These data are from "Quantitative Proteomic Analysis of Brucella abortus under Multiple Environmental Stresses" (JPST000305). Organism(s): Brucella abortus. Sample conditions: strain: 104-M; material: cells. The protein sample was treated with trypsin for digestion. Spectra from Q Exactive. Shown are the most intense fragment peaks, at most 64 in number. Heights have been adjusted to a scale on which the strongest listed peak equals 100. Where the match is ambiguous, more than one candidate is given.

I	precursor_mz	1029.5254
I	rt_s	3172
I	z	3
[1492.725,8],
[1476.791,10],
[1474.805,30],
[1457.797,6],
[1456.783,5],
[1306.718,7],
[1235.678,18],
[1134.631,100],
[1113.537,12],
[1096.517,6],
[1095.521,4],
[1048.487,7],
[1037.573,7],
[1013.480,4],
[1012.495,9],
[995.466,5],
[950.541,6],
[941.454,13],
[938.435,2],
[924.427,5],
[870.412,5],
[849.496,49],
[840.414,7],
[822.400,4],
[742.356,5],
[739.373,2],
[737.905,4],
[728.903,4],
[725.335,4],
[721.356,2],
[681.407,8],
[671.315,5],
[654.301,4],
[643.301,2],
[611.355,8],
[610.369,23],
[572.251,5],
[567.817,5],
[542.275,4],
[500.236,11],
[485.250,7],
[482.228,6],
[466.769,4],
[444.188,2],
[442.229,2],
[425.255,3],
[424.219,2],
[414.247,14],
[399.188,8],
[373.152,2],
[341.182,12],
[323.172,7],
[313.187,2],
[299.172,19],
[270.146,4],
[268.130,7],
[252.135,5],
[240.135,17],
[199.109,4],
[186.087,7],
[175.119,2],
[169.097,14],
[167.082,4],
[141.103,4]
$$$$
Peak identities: y1 (175.119); y4 (414.247); y6 (610.369); y7 (681.407); y9 (849.496); y9++ (425.255); y10 (950.541); y11 (1037.573); y12 (1134.631); y12++ (567.817); y13 (1235.678); y14 (1306.718); y16 (1474.805); y16++ (737.905); b2 (186.087); b3 (299.172); b4 (485.250); b5 (542.275); b6 (671.315); b7 (742.356); b8 (870.412); b9 (941.454); b10 (1012.495); b11 (1113.537); y10-H2O++ (466.769); y16-H2O (1456.783); y16-NH3 (1457.797); y16-H2O++ (728.903); b7-NH3 (725.335); b9-NH3 (924.427); b10-NH3 (995.466); b11-H2O (1095.521); b11-NH3 (1096.517); PA-CO internal (141.103); PA internal (169.097); TP internal (199.109); PAA internal (240.135); ATP-H2O internal (252.135); ATP internal (270.146); AATP internal (341.182); WGE internal (373.152); PTAE internal (399.188); WGEA internal (444.188); PTAET internal (500.236)
Proposed peptide: NAIWGEAQAATPTAETPAATPSTPAAPVPAAR
Match confidence: firm, 99%
PTMs: none | Calculated monoisotopic mass: 3085.5469 Da | Intensity explained: 84% | Bond coverage: 21 of 31 | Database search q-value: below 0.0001 | Taxon: Brucella abortus | Precursor neutral mass: 3085.554 Da | Order taken from the database: N1-A2, P12-T16, P17-A18, P24-A25, P27-V28, P29-A31